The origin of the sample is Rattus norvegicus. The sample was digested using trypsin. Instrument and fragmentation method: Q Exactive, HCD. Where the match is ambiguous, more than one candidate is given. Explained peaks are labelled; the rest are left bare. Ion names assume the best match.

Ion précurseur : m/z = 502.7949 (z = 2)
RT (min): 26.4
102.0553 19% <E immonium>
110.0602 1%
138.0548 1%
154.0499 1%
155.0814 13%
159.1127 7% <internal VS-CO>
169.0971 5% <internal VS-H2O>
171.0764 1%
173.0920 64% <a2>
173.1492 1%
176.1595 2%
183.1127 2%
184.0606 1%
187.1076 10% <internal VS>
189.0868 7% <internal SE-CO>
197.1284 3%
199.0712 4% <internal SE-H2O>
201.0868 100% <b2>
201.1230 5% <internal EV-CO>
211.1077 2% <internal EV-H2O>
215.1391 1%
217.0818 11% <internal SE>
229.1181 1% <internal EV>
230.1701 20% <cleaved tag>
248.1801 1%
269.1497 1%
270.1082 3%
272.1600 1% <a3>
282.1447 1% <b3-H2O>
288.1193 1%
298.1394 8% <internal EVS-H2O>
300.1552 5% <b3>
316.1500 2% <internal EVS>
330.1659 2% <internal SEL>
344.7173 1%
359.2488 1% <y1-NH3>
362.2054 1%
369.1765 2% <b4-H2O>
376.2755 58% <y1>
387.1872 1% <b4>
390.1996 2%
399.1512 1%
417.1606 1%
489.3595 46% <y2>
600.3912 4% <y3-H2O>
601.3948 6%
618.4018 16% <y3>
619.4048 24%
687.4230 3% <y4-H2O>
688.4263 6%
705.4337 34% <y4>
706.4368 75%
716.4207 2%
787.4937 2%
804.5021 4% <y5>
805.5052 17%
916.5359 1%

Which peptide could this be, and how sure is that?
AEVSELK(tmt) [firm]

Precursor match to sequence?
From the calculated m/z, 502.7949, an error of 0.0 ppm follows.

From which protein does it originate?
Tropomyosin alpha-4 chain (Tpm4, P09495), residues 147 to 153; number of other genes with the same peptide: 2.

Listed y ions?
y1, y2, y3, y4 and y5.

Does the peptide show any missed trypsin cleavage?
Zero.